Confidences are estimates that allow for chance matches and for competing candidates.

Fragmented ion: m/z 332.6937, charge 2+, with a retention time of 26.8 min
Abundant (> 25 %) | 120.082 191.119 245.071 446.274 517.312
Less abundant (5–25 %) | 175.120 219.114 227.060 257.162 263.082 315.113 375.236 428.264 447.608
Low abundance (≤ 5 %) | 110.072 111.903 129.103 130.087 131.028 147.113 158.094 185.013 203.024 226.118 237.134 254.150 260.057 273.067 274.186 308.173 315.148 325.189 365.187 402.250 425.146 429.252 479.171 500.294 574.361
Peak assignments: [(120.082, "F immonium"), (446.274, "y4"), (517.312, "y5"), (191.119, "a2"), (175.120, "y1"), (219.114, "b2"), (375.236, "y3"), (428.264, "y4-H2O"), (257.162, "y2-NH3"), (429.252, "y4-NH3"), (158.094, "y1-NH3"), (274.186, "y2")]
Rank 1: FAATVR
Reliability: 99%
Also possible: none close
Modified residues: none
Precursor mass error: +3.7 ppm
Bond coverage: 5 of 5

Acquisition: Sample organism: Homo sapiens. Digestion was done with trypsin. Ion dissociation was performed by HCD.